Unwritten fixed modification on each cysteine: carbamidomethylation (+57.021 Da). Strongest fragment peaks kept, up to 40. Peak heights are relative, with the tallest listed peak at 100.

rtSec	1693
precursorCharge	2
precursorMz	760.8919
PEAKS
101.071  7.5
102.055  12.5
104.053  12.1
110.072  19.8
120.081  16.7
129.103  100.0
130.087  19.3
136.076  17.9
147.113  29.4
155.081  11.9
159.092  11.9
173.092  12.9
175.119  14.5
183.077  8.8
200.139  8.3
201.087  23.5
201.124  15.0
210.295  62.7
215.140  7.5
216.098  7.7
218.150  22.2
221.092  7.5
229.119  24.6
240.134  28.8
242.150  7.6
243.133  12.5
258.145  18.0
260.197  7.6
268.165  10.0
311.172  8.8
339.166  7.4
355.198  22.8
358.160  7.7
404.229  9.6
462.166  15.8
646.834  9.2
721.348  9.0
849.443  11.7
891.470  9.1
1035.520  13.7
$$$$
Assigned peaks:
147.113	y1
218.150	y2
404.229	y3
721.348	y6
849.443	y7
1035.520	y8
646.834	y10++
229.119	b2
358.160	b3
129.103	y1-H2O
130.087	y1-NH3
200.139	y2-H2O
201.124	a2
102.055	imm. E
159.092	imm. W
Top candidate: LDEKWKETSWAK (prob. 99%)
PTMs: none
Molecular formula: C70H105N17O21
Precursor error: +1.4 ppm
Intensity explained: 44%
Backbone bonds with an ion: 8 of 11
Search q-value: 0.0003
Observed mass: 1519.769 Da
Order not shown by the fragments: L1-D2, E7-S9

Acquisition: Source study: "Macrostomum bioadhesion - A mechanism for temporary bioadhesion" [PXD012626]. Source species: Macrostomum lignano. Experimental condition: strain: DV1. The digestion used trypsin. Mass spectrometer Q Exactive, fragmentation HCD.